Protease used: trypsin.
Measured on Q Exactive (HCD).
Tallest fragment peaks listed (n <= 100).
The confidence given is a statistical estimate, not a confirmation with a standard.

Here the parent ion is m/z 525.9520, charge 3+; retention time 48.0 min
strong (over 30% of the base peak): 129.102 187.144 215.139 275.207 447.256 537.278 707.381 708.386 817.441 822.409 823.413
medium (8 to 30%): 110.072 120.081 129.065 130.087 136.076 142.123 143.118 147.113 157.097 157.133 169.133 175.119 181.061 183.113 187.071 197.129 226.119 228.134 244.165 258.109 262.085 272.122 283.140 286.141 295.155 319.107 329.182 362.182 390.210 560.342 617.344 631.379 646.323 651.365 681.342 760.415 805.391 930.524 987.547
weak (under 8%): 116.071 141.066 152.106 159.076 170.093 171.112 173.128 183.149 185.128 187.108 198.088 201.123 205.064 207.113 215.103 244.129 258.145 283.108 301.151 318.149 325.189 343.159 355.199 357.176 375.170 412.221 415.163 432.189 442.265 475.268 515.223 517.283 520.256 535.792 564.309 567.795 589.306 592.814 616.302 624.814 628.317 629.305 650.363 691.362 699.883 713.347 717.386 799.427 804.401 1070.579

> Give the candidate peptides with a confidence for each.
ITLNM(+15.99)GLGEAIGDKK - 99%

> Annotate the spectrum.
129.102 (y1-H2O), 187.144 (a2), 817.441 (y8), 275.207 (y2), 447.256 (y4), 215.139 (b2), 987.547 (y10), 631.379 (y6), 560.342 (y5), 147.113 (y1), 197.129 (b2-H2O), 228.134 (int GLG), 130.087 (y1-NH3), 319.107 (int NM(+15.99)G), 760.415 (y7), 258.109 (int GEA), 646.323 (b6), 329.182 (int TLN), 286.141 (int IGD), 930.524 (y9), 442.265 (b4), 624.814 (y12++), 799.427 (y8-H2O), 1070.579 (y11-CH4SO), 432.189 (int LNM(+15.99)G), 592.814 (y12-CH4SO++), 535.792 (y11-CH4SO++), 357.176 (int GLGE), 616.302 (y12-NH3++), 318.149 (int M(+15.99)GL), 567.795 (y11++), 187.108 (y3-NH3++), 628.317 (b6-H2O), 375.170 (int LNM(+15.99)), 301.151 (int GDK), 589.306 (b5)

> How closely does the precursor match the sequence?
Against the calculated m/z of 525.9519, the error is +0.2 ppm.

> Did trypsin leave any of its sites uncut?
missed=1; after K14.

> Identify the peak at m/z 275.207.
The peak at m/z 275.207 comes from y2, that is, the last 2 residues (KK), charge 1+.